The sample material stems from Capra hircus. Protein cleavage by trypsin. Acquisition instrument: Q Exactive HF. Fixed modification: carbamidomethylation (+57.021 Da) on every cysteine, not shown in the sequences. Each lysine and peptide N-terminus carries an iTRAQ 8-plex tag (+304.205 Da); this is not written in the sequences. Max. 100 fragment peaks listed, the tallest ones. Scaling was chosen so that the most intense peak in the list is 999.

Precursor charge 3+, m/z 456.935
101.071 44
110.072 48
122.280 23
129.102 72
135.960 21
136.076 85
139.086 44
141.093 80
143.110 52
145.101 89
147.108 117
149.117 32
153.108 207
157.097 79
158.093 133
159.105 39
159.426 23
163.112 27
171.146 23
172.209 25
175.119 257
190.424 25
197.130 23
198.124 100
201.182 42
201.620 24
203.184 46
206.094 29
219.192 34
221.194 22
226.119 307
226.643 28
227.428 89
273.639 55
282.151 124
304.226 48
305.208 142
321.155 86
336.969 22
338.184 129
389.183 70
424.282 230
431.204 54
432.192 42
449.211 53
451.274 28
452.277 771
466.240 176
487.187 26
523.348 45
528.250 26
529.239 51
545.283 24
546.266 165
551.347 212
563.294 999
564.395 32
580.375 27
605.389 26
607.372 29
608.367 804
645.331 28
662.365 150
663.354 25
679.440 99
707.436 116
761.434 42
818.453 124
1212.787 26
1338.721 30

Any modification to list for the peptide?
Modifications to report: none.

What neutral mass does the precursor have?
The neutral mass is 1367.783 Da, from (m/z − 1.00728) × 3.

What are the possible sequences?
FVGVVPQYR, probability 0.99

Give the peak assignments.
101.071 -> Q immonium, 129.102 -> int(VG-CO), 136.076 -> Y immonium, 157.097 -> int(VG), 158.093 -> y1-NH3, 175.119 -> y1, 197.130 -> int(VP), 198.124 -> int(PQ-CO), 226.119 -> int(PQ), 273.639 -> y4-NH3²⁺, 282.151 -> y4²⁺, 321.155 -> y2-NH3, 338.184 -> y2, 389.183 -> int(PQY), 424.282 -> a1, 449.211 -> y3-NH3, 452.277 -> b1, 466.240 -> y3, 523.348 -> a2, 545.283 -> y4-H2O, 546.266 -> y4-NH3, 551.347 -> b2, 563.294 -> y4, 580.375 -> a3, 608.367 -> b3, 645.331 -> y5-NH3, 662.365 -> y5, 679.440 -> a4, 707.436 -> b4, 761.434 -> y6, 818.453 -> y7

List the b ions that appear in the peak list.
b1, b2, b3 and b4.

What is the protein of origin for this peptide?
Raftlin, lipid raft linker 1 (A0A8C2NAZ5), residues 158 to 166; the same sequence is also encoded elsewhere (other genes: 3).

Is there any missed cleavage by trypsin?
No, none.